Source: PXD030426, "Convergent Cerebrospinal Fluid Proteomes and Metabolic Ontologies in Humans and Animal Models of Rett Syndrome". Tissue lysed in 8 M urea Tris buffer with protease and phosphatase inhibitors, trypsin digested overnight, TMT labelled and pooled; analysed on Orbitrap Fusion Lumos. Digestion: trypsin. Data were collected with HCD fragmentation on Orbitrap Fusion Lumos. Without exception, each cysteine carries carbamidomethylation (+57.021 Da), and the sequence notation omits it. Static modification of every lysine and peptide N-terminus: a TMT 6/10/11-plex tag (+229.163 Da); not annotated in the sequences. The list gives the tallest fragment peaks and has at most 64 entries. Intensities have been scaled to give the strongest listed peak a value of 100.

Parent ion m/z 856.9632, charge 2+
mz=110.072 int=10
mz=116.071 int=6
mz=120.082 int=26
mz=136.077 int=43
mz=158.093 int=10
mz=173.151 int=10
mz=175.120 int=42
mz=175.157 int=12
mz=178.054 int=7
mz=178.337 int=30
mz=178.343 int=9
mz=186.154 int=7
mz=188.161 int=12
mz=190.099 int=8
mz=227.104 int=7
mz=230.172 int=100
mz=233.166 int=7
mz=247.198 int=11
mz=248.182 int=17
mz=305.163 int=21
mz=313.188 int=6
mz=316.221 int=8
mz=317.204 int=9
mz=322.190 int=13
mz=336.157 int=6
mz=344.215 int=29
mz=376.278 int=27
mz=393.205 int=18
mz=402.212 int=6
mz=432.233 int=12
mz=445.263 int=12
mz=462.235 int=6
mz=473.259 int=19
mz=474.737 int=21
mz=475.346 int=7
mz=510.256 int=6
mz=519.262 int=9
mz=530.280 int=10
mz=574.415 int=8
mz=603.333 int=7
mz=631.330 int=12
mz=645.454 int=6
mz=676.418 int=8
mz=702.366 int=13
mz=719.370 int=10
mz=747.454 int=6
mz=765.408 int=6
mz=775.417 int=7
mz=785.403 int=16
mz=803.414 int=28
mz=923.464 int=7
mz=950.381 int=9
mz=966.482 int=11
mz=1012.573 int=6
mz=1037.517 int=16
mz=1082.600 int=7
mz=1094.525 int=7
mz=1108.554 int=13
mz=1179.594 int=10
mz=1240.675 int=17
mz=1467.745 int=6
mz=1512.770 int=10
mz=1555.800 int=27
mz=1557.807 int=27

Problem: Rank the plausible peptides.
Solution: NEGTATYAAAVLFR [confident]

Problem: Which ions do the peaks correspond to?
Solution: 175.12 (y1), 322.19 (y2), 676.42 (y6), 747.45 (y7), 1082.60 (y10), 1240.68 (y12), 344.22 (b1), 473.26 (b2), 530.28 (b3), 631.33 (b4), 702.37 (b5), 803.41 (b6), 966.48 (b7), 1037.52 (b8), 1108.55 (b9), 1179.59 (b10), 158.09 (y1-NH3), 305.16 (y2-NH3), 785.40 (b6-H2O), 316.22 (a1), 445.26 (a2), 603.33 (a4), 775.42 (a6), 313.19 (internal-AAAV), 336.16 (internal-ATY), 120.08 (immonium F), 136.08 (immonium Y), 230.17 (tag ion)